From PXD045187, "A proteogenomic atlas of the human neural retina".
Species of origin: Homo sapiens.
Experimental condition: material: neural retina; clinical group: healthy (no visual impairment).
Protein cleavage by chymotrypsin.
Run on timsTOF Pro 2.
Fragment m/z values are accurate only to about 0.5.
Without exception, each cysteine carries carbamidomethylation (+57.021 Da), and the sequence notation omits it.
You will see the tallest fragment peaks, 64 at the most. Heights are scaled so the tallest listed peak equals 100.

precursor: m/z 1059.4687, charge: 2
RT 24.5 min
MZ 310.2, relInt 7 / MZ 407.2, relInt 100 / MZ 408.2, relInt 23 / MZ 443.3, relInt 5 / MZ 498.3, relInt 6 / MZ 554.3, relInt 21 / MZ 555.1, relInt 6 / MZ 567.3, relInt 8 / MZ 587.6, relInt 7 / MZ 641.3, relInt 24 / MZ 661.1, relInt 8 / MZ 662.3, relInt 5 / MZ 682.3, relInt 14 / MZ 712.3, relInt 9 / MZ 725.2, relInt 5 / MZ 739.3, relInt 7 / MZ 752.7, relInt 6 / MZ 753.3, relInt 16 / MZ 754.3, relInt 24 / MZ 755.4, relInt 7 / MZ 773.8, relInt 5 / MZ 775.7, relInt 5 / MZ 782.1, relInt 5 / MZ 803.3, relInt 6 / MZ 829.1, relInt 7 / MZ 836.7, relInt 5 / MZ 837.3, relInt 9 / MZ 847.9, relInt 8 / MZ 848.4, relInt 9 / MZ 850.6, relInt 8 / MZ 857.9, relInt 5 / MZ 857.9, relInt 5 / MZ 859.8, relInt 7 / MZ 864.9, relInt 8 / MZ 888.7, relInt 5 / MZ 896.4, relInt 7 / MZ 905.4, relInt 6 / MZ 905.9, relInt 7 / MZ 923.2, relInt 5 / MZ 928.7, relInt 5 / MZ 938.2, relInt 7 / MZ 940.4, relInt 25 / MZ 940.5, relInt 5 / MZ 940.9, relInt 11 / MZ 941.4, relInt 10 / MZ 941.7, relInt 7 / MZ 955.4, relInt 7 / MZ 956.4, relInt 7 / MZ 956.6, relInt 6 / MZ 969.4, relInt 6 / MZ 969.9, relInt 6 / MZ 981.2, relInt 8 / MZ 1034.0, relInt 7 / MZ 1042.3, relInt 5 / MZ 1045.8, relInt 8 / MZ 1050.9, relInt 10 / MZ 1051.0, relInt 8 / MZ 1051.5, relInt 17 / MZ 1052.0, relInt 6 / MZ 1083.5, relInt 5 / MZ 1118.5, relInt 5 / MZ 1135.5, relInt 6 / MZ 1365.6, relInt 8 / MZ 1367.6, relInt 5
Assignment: AVCHVDAPGQQDGAASFPAGY, 99%
PTMs: only the fixed ones | Calculated mass: 2116.9273 Da | Explained intensity: 44% | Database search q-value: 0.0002 | Source protein: Protein NDRG1 (NDRG1, Q92597) | Location: 90-110 | Species: Homo sapiens | Observed mass: 2116.923 Da
Ion assignments:
MZ 310.2, relInt 7, annotation y3 / MZ 407.2, relInt 100, annotation y4 / MZ 408.2, relInt 23, annotation y4 iso1 / MZ 443.3, relInt 5, annotation ? / MZ 498.3, relInt 6, annotation ? / MZ 554.3, relInt 21, annotation y5 / MZ 555.1, relInt 6, annotation y5 iso1 / MZ 567.3, relInt 8, annotation b5 / MZ 587.6, relInt 7, annotation ? / MZ 641.3, relInt 24, annotation y6 / MZ 661.1, relInt 8, annotation ? / MZ 662.3, relInt 5, annotation ? / MZ 682.3, relInt 14, annotation b6 / MZ 712.3, relInt 9, annotation y7 / MZ 725.2, relInt 5, annotation ? / MZ 739.3, relInt 7, annotation ? / MZ 752.7, relInt 6, annotation ? / MZ 753.3, relInt 16, annotation b7 / MZ 754.3, relInt 24, annotation ? / MZ 755.4, relInt 7, annotation ? / MZ 773.8, relInt 5, annotation ? / MZ 775.7, relInt 5, annotation ? / MZ 782.1, relInt 5, annotation ? / MZ 803.3, relInt 6, annotation ? / MZ 829.1, relInt 7, annotation ? / MZ 836.7, relInt 5, annotation ? / MZ 837.3, relInt 9, annotation ? / MZ 847.9, relInt 8, annotation ? / MZ 848.4, relInt 9, annotation ? / MZ 850.6, relInt 8, annotation ? / MZ 857.9, relInt 5, annotation ? / MZ 857.9, relInt 5, annotation ? / MZ 859.8, relInt 7, annotation ? / MZ 864.9, relInt 8, annotation ? / MZ 888.7, relInt 5, annotation ? / MZ 896.4, relInt 7, annotation ? / MZ 905.4, relInt 6, annotation ? / MZ 905.9, relInt 7, annotation ? / MZ 923.2, relInt 5, annotation ? / MZ 928.7, relInt 5, annotation ? / MZ 938.2, relInt 7, annotation ? / MZ 940.4, relInt 25, annotation b19^2 / MZ 940.5, relInt 5, annotation ? / MZ 940.9, relInt 11, annotation ? / MZ 941.4, relInt 10, annotation ? / MZ 941.7, relInt 7, annotation ? / MZ 955.4, relInt 7, annotation y10 / MZ 956.4, relInt 7, annotation ? / MZ 956.6, relInt 6, annotation ? / MZ 969.4, relInt 6, annotation ? / MZ 969.9, relInt 6, annotation ? / MZ 981.2, relInt 8, annotation ? / MZ 1034.0, relInt 7, annotation ? / MZ 1042.3, relInt 5, annotation ? / MZ 1045.8, relInt 8, annotation ? / MZ 1050.9, relInt 10, annotation ? / MZ 1051.0, relInt 8, annotation ? / MZ 1051.5, relInt 17, annotation ? / MZ 1052.0, relInt 6, annotation ? / MZ 1083.5, relInt 5, annotation y11 / MZ 1118.5, relInt 5, annotation ? / MZ 1135.5, relInt 6, annotation a11 / MZ 1365.6, relInt 8, annotation y14 / MZ 1367.6, relInt 5, annotation ?